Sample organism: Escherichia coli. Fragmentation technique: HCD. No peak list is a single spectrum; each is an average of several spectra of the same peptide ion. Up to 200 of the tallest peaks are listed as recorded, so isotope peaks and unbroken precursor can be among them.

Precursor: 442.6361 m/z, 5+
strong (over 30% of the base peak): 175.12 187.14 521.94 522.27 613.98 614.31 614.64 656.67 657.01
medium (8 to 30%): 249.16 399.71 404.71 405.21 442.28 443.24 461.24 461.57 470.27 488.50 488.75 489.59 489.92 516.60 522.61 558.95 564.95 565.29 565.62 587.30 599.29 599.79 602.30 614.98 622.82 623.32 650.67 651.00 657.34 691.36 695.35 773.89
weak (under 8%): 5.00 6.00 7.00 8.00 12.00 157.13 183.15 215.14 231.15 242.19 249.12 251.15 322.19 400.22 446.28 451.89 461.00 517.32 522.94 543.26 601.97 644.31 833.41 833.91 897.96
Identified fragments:
175.12 y1
404.71 y7++
599.29 y10++
451.89 y11+++
489.59 y12+++
521.94 y13+++
564.95 y14+++
613.98 y15+++
656.67 y16+++
517.32 b5
543.26 y5-NH3
644.31 y6-NH3
773.89 y13-NH3++
242.19 internal IK
249.12 internal FT
405.21 internal KFE
446.28 internal GIKF
489.92 y12+++ isotope
522.27 y13+++ isotope
522.61 y13+++ 2nd isotope
522.94 y13+++ 3rd isotope
565.29 y14+++ isotope
565.62 y14+++ 2nd isotope
599.79 y10++ isotope
614.31 y15+++ isotope
614.64 y15+++ 2nd isotope
614.98 y15+++ 3rd isotope
657.01 y16+++ isotope
657.34 y16+++ 2nd isotope
Best candidate: AGIKFEPIRPYEFTGRGDR
Match confidence: almost certain
Modifications: none | Share of listed intensity explained: 70% | Protein's organism: Escherichia coli